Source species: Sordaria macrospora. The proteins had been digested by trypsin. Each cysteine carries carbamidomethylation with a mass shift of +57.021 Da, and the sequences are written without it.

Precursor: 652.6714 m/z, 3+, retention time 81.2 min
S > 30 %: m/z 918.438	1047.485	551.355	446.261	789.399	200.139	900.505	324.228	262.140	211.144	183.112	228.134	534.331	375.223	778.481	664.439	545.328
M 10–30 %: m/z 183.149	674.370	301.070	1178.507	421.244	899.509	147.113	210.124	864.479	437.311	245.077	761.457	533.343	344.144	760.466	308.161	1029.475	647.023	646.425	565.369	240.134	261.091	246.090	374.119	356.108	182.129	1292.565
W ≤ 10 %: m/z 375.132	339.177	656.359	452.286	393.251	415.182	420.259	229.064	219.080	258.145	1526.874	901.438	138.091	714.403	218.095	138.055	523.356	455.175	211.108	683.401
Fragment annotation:
147.113,y1
262.140,y2
375.223,y3
446.261,y4
545.328,y5
674.370,y6
789.399,y7
918.438,y8
1047.485,y9
1292.565,y11
228.134,b2
551.355,b5
664.439,b6
778.481,b7
656.359,y6-H2O
1029.475,y9-H2O
210.124,b2-H2O
211.108,b2-NH3
308.161,b3-NH3
420.259,b4-H2O
421.244,b4-NH3
533.343,b5-H2O
534.331,b5-NH3
646.425,b6-H2O
760.466,b7-H2O
761.457,b7-NH3
200.139,a2
523.356,a5
183.149,internal PL-CO
211.144,internal PL
218.095,internal NM-CO
245.077,internal ED
246.090,internal NM
261.091,internal ME
324.228,internal PLL
344.144,internal DEV
356.108,internal EED-H2O
374.119,internal EED
375.132,internal NME
415.182,internal DEVA
437.311,internal PLLL
Sequence: QVPLLLNMEEDEVALDK
ID confidence: 99%
Calculated monoisotopic mass: 1954.9921 Da
Precursor error: +0.1 ppm
Intensity explained: 78%
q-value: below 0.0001
Source protein: Probable vacuolar protein sorting-associated protein 16 homolog (SMACR_00085, A0A8S8ZK09)
Location: 536-552
Organism: Sordaria macrospora
Precursor neutral mass: 1954.992 Da
Residues the ladder does not order: Q1-V2, P3-L5